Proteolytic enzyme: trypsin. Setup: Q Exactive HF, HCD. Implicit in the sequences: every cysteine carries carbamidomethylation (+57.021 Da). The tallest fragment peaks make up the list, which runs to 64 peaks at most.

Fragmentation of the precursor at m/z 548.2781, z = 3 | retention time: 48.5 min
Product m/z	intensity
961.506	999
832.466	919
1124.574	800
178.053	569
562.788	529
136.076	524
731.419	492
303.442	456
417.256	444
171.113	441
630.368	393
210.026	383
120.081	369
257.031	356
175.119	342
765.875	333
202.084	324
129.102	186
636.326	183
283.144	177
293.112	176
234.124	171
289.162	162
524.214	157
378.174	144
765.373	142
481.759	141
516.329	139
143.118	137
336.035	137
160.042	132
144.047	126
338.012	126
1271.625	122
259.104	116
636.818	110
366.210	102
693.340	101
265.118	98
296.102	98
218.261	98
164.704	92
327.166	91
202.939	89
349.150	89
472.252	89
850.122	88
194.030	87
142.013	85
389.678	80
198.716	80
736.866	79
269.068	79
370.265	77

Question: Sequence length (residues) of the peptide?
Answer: It contains 14 residues.

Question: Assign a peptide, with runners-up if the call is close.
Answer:
* IGSNFYETTNVKNR (secure, 99%)

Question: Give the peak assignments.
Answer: 120.08 -> F immonium, 136.08 -> Y immonium, 143.12 -> a2, 171.11 -> b2, 175.12 -> y1, 202.08 -> internal SN, 259.10 -> internal GSN, 265.12 -> internal YE-CO, 289.16 -> y2, 293.11 -> internal YE, 349.15 -> internal SNF, 366.21 -> y6^2, 417.26 -> y3, 472.25 -> y8-H2O^2, 516.33 -> y4, 562.79 -> y9^2, 630.37 -> y5, 636.33 -> y10^2, 693.34 -> y11^2, 731.42 -> y6, 736.87 -> y12^2, 765.37 -> y13^2, 832.47 -> y7, 961.51 -> y8, 1124.57 -> y9, 1271.63 -> y10

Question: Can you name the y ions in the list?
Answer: y1, y2, y3, y4, y5, y6, y7, y8, y9, y10, y11, y12 and y13.